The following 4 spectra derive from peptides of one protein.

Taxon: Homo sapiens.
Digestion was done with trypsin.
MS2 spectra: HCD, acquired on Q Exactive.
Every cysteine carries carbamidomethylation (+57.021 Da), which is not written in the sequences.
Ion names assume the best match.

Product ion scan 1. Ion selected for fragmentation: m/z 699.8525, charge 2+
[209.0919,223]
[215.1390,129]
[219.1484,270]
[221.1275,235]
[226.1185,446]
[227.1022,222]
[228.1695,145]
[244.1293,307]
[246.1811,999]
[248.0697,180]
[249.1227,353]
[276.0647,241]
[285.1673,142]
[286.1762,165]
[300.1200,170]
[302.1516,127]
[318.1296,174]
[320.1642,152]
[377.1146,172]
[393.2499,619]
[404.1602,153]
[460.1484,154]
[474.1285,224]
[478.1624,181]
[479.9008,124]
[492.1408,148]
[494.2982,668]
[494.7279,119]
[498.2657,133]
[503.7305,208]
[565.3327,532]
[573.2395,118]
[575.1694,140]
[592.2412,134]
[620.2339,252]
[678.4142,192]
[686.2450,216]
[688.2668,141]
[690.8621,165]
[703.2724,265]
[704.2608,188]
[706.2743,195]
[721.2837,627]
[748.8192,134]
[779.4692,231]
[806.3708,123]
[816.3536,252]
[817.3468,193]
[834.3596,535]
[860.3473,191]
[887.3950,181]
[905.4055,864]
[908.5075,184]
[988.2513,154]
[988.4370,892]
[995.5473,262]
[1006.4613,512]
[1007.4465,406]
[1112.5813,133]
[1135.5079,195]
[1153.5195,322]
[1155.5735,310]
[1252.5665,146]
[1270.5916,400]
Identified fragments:
* 246.1811 = y2 +VK
* 393.2499 = y3 +F
* 494.2982 = y4 +T
* 565.3327 = y5 +A
* 678.4142 = y6 +L
* 779.4692 = y7 +T
* 908.5075 = y8 +E
* 995.5473 = y9 +S
* 1155.5735 = y10 +C
* 1270.5916 = y11 +D
* 244.1293 = b2 +KD
* 404.1602 = b3 +C
* 620.2339 = b5 +SE
* 721.2837 = b6 +T
* 834.3596 = b7 +L
* 905.4055 = b8 +A
* 1006.4613 = b9 +T
* 503.7305 = b9^2
* 1153.5195 = b10 +F
* 228.1695 = y2-H2O
* 226.1185 = b2-H2O
* 227.1022 = b2-NH3
* 703.2724 = b6-H2O
* 704.2608 = b6-NH3
* 816.3536 = b7-H2O
* 817.3468 = b7-NH3
* 887.3950 = b8-H2O
* 988.4370 = b9-H2O
* 494.7279 = b9-H2O^2
* 1135.5079 = b10-H2O
* 592.2412 = a5
* 806.3708 = a7
* 215.1390 = TL internal
* 221.1275 = TF-CO internal
* 248.0697 = CS internal
* 249.1227 = TF internal
* 276.0647 = DC internal
* 286.1762 = TLA internal
* 300.1200 = SET-H2O internal
* 318.1296 = SET internal
* 377.1146 = CSE internal
* 478.1624 = CSET internal
* 492.1408 = DCSE internal
Top hit: KDCSETLATFVK
Probability: 99%

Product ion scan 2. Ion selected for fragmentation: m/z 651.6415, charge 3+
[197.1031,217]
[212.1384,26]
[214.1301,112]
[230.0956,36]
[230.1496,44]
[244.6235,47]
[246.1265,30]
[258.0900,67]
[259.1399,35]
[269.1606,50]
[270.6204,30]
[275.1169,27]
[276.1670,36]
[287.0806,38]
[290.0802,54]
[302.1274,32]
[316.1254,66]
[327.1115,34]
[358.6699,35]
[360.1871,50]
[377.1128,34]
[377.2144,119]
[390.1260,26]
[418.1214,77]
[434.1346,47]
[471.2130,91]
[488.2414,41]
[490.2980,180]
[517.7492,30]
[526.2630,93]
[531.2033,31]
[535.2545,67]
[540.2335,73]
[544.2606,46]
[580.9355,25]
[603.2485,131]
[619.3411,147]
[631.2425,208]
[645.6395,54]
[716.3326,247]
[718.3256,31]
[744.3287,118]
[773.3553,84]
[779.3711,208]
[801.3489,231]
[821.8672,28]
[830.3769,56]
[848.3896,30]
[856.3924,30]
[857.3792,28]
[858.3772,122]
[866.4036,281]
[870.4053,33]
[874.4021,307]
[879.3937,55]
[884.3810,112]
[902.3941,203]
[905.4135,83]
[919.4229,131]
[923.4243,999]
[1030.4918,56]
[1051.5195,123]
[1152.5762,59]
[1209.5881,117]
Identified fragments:
* 276.1670 = y2 +TR
* 377.2144 = y3 +T
* 490.2980 = y4 +I
* 619.3411 = y5 +E
* 779.3711 = y6 +C
* 866.4036 = y7 +S
* 923.4243 = y8 +G
* 1051.5195 = y9 +K
* 526.2630 = y9^2
* 1152.5762 = y10 +T
* 1209.5881 = y11 +G
* 821.8672 = y14^2 +CCI
* 214.1301 = b2 +GR
* 471.2130 = b4 +PC
* 631.2425 = b5 +C
* 316.1254 = b5^2
* 744.3287 = b6 +I
* 801.3489 = b7 +G
* 902.3941 = b8 +T
* 1030.4918 = b9 +K
* 544.2606 = b10^2 +G
* 259.1399 = y2-NH3
* 360.1871 = y3-NH3
* 848.3896 = y7-H2O
* 905.4135 = y8-H2O
* 517.7492 = y9-NH3^2
* 197.1031 = b2-NH3
* 884.3810 = b8-H2O
* 535.2545 = b10-H2O^2
* 830.3769 = b15-H2O^2
* 603.2485 = a5
* 716.3326 = a6
* 773.3553 = a7
* 874.4021 = a8
* 645.6395 = prec-H2O^3
* 212.1384 = TK-H2O internal
* 230.0956 = PC-CO internal
* 230.1496 = TK internal
* 258.0900 = PC internal
* 290.0802 = CE internal
* 377.1128 = SCE internal
* 418.1214 = PCC internal
* 434.1346 = GSCE internal
* 531.2033 = PCCI internal
Top hit: GRPCCIGTKGSCEITTR
Probability: 99%

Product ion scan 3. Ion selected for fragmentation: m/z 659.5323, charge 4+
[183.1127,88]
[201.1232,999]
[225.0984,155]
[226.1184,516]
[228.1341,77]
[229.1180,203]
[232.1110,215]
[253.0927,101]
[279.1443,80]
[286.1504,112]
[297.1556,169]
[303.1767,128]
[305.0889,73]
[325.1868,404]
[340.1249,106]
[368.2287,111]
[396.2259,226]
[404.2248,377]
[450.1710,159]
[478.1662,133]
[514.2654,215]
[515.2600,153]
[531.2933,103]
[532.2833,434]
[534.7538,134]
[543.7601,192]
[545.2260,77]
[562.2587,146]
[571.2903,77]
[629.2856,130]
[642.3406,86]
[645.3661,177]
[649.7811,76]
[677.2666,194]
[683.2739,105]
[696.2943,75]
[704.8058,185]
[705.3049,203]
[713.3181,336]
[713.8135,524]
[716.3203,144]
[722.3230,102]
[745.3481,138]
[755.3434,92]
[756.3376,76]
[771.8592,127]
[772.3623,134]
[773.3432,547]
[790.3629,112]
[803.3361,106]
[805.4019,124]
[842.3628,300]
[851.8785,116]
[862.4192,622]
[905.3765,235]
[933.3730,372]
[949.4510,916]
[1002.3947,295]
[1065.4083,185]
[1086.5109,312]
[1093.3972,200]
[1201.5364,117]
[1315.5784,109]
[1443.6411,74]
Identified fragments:
* 303.1767 = y2 +QR
* 404.2248 = y3 +T
* 532.2833 = y4 +Q
* 645.3661 = y5 +I
* 805.4019 = y6 +C
* 862.4192 = y7 +G
* 949.4510 = y8 +S
* 1086.5109 = y9 +H
* 543.7601 = y9^2
* 1201.5364 = y10 +D
* 1315.5784 = y11 +N
* 1443.6411 = y12 +Q
* 722.3230 = y12^2
* 771.8592 = y13^2 +V
* 851.8785 = y14^2 +C
* 229.1180 = b2 +DL
* 514.2654 = b4 +ER
* 629.2856 = b5 +D
* 716.3203 = b6 +S
* 773.3432 = b7 +G
* 933.3730 = b8 +C
* 1093.3972 = b9 +C
* 286.1504 = y2-NH3
* 515.2600 = y4-NH3
* 534.7538 = y9-H2O^2
* 649.7811 = y11-NH3^2
* 713.3181 = y12-H2O^2
* 713.8135 = y12-NH3^2
* 201.1232 = a2
* 745.3481 = a7
* 905.3765 = a8
* 1065.4083 = a9
* 225.0984 = HS internal
* 228.1341 = VQ internal
* 253.0927 = DH internal
* 305.0889 = SGC internal
* 340.1249 = DHS internal
* 772.3623 = y13^2 iso1
Top hit: DLERDSGCCVQNDHSGCIQTQR
Probability: 99%

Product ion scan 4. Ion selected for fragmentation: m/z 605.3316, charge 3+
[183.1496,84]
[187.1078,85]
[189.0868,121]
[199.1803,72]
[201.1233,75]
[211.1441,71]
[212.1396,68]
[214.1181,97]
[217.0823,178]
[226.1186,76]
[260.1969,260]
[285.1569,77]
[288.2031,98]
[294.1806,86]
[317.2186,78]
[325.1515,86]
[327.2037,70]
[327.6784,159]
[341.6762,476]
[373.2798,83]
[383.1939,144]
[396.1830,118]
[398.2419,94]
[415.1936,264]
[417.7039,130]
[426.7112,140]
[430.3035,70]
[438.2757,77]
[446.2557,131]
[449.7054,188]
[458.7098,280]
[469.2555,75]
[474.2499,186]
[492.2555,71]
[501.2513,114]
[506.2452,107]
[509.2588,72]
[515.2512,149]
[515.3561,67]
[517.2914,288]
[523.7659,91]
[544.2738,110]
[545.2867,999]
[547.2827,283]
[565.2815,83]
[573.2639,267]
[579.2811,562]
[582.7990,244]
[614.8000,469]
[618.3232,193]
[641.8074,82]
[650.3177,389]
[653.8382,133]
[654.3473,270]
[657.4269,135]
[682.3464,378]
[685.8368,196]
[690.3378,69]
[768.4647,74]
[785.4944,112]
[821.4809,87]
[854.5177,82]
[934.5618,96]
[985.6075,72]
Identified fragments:
* 260.1969 = y2 +LK
* 373.2798 = y3 +L
* 515.3561 = y5 +AA
* 657.4269 = y7 +AA
* 785.4944 = y8 +Q
* 985.6075 = y10 +SL
* 474.2499 = b4
* 545.2867 = b5 +A
* 682.3464 = b6 +H
* 341.6762 = b6^2
* 415.1936 = b7^2 +M[Oxidation]
* 458.7098 = b8^2 +S
* 515.2512 = b9^2 +L
* 579.2811 = b10^2 +Q
* 614.8000 = b11^2 +A
* 650.3177 = b12^2 +A
* 685.8368 = b13^2 +A
* 768.4647 = y8-NH3
* 449.7054 = b8-H2O^2
* 506.2452 = b9-H2O^2
* 641.8074 = b12-NH3^2
* 446.2557 = a4
* 517.2914 = a5
* 654.3473 = a6
* 187.1078 = SV internal
* 201.1233 = SL internal
* 214.1181 = AAA internal
* 285.1569 = AAAA internal
* 327.2037 = AAAL internal
Top hit: RMSVAHM[Oxidation]SLQAAAALLK
Probability: 99%

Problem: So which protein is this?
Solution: Inactive rhomboid protein 2 (RHBDF2, Q6PJF5).

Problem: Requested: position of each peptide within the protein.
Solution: RMSVAHMSLQAAAALLK (237-253), DLERDSGCCVQNDHSGCIQTQR (492-513), KDCSETLATFVK (514-525), GRPCCIGTKGSCEITTR (597-613).

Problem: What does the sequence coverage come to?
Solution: Of 856 residues, they cover 68 (8%).